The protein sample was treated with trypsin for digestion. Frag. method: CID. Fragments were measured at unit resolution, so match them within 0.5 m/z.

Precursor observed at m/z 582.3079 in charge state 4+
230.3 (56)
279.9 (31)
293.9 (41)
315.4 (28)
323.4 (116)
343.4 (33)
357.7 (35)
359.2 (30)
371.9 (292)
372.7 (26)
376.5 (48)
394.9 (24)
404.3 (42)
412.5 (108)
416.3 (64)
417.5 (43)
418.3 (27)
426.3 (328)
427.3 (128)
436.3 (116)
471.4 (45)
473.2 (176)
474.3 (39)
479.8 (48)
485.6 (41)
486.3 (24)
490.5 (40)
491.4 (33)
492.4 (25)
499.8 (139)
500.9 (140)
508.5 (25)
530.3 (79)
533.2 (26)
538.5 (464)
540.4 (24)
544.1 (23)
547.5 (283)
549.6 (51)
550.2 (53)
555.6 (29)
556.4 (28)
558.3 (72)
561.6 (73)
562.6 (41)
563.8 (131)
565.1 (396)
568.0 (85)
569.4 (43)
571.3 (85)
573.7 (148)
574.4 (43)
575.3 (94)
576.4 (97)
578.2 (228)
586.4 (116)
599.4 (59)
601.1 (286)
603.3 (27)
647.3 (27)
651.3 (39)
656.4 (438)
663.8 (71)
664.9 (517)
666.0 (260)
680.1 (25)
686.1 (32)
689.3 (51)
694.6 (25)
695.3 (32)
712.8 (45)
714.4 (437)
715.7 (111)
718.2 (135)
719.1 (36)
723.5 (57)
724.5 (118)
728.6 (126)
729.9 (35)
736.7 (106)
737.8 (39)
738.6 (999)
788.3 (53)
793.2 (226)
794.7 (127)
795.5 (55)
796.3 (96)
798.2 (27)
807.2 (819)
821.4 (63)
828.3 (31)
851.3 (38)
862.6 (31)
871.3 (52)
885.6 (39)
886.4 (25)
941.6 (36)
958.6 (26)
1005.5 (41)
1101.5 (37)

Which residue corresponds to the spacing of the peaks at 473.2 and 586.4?
The match is leucine or isoleucine (L/I): gap 113.2, residue mass 113.1.

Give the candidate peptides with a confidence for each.
(+229.16)-ENIQHFQAEEEANLLRR - high

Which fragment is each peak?
359.2 (b(1)); 426.3 (b(5)^2 or y(3)-H2O); 436.3 (y(7)^2); 473.2 (b(2)); 474.3 (b(2) 13C); 499.8 (b(6)^2); 500.9 (y(8)^2); 538.5 (y(13)^3); 563.8 (b(7)^2); 565.1 (y(9)^2); 578.2 (precursor-H2O^4); 586.4 (b(3)); 601.1 (y(10)^2); 664.9 (y(11)^2); 714.4 (b(4)); 718.2 (b(16)^3); 724.5 (y(6)-H2O); 728.6 (b(10)^2); 738.6 (y(12)^2); 793.2 (b(11)^2); 807.2 (y(13)^2); 851.3 (b(5))

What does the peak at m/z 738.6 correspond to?
That peak, m/z 738.6, is y(12)^2: the last 12 residues (FQAEEEANLLRR), charge 2+.